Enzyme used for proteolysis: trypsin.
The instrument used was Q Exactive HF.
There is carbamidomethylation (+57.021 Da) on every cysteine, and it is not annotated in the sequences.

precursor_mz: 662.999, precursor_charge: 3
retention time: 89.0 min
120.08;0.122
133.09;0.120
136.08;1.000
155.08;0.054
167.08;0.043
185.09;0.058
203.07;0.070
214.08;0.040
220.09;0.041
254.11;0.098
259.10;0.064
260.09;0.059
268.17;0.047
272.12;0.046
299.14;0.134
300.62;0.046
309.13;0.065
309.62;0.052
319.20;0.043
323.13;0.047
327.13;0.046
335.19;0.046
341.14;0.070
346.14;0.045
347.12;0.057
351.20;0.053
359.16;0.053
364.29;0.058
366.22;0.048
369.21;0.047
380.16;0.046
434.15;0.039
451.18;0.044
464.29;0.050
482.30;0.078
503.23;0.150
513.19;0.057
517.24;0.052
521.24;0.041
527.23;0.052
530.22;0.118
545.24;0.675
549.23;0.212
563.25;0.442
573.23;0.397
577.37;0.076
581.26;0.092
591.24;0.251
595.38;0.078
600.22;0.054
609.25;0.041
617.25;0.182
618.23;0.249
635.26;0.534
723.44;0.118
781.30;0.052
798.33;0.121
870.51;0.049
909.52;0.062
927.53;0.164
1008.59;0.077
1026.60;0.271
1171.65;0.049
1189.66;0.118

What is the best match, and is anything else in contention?
GPLTLLQFGVYYPSSSGNS
Assignment confidence: very high, 99%

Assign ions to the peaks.
220.09	y2
451.18	y5
635.26	y7
798.33	y8
155.08	b2
268.17	b3
369.21	b4
482.30	b5
595.38	b6
723.44	b7
870.51	b8
927.53	b9
1026.60	b10
1189.66	b11
203.07	y2-NH3
259.10	y3-H2O
260.09	y3-NH3
346.14	y4-H2O
347.12	y4-NH3
434.15	y5-NH3
617.25	y7-H2O
618.23	y7-NH3
781.30	y8-NH3
351.20	b4-H2O
464.29	b5-H2O
577.37	b6-H2O
909.52	b9-H2O
1008.59	b10-H2O
1171.65	b11-H2O
167.08	int(PS-H2O)
185.09	int(PS)
254.11	int(PSS-H2O)
272.12	int(PSS)
299.14	int(YY-CO)
327.13	int(YY)
359.16	int(PSSS)
530.22	int(PSSSGN)
120.08	immonium F
136.08	immonium Y